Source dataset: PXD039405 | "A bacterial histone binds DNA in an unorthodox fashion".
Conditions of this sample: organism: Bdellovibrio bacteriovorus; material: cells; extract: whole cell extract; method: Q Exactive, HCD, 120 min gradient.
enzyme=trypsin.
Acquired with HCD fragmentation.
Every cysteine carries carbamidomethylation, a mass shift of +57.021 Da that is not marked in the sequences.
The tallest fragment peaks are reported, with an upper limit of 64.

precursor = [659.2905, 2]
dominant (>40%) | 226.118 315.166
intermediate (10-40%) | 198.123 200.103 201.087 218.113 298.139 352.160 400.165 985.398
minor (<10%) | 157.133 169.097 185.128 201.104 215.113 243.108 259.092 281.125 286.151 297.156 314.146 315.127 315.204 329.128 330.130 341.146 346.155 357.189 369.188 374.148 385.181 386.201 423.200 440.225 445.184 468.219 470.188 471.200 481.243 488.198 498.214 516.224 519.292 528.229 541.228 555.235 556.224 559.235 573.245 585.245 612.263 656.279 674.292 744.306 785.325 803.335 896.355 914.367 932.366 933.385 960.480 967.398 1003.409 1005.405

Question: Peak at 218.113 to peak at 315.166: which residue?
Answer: For a gap of 97.053, the match is proline (P), with residue mass 97.053.

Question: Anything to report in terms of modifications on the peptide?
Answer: No, none.

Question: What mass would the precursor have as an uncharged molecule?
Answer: 1316.566 Da, the result of (m/z minus 1.00728) times 2.

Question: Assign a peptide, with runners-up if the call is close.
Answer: MGGGAAAGTEEAPQA (prob. 99%)

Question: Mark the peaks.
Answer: AP internal 169.097; PQ-CO internal 198.123; y2-H2O 200.103; y2-NH3 201.087; y2-H2O+i 201.104; y2 218.113; PQ internal 226.118; GGGA internal 243.108; EE internal 259.092; y3-H2O 297.156; y3-NH3 298.139; y3 315.166; EEA internal 330.130; a5 346.155; b5 374.148; y4 386.201; b6 445.184; b7-H2O 498.214; b7 516.224; b8-H2O 555.235; b8 573.245; b9-H2O 656.279; b9 674.292; b10-H2O 785.325; b10 803.335; b11-H2O 914.367; b12-H2O 985.398; b12 1003.409

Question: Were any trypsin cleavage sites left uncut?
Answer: None.

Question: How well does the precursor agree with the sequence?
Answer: Against the calculated m/z of 659.2906, the error is -0.2 ppm.

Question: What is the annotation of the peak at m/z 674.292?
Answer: At m/z 674.292 the ion is b9, which denotes the first 9 residues (MGGGAAAGT), charge 1+.

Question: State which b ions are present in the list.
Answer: b5, b6, b7, b8, b9, b10 and b12.